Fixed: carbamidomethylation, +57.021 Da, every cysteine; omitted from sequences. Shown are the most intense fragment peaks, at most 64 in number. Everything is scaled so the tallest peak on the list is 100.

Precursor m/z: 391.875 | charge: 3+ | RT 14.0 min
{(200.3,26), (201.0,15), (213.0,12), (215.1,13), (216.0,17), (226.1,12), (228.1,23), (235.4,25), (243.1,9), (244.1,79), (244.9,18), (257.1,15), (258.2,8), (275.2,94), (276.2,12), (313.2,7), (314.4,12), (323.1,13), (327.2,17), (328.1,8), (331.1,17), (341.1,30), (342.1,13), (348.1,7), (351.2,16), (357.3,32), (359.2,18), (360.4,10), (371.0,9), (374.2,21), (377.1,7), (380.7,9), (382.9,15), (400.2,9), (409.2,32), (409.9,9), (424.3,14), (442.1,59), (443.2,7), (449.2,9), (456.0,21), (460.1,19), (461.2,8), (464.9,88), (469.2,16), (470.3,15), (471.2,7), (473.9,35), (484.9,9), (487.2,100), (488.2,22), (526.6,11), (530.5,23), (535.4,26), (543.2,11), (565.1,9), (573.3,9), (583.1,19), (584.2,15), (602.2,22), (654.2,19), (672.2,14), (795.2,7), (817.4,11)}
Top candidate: NLESKDPDKK
Posterior probability: 99%
Modified residues: none
Formula: C49H84N14O19
Matched intensity: 37%
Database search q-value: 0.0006
Protein: Probable amino-acid-binding protein YxeM (yxeM, P54952)
Residues: 153-162
Species: Bacillus subtilis
Precursor neutral mass: 1172.603 Da
Residues whose order the peaks leave open: S4-K5, P7-D8
Assigned peaks: 228.1 is b2; 244.1 is y6^3+ or y4^2+; 257.1 is y2-18; 275.2 is y2; 357.3 is b3; 409.2 is y7^2+; 473.9 is y8^2+; 487.2 is y4; 488.2 is y4 M+1; 530.5 is y9^2+; 602.2 is y5; 817.4 is y7

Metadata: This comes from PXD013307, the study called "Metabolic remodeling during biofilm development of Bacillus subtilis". Organism(s): Bacillus subtilis subsp. subtilis NCIB 3610 = ATCC 6051 = DSM 10. Experimental condition: strain: NCIB 3610; material: pellicle biofilm cells; time: 32 h. Digestion of the proteins employed trypsin. MS2 fragmentation method: HCD. MS2 resolution: low (0.5 m/z tolerance).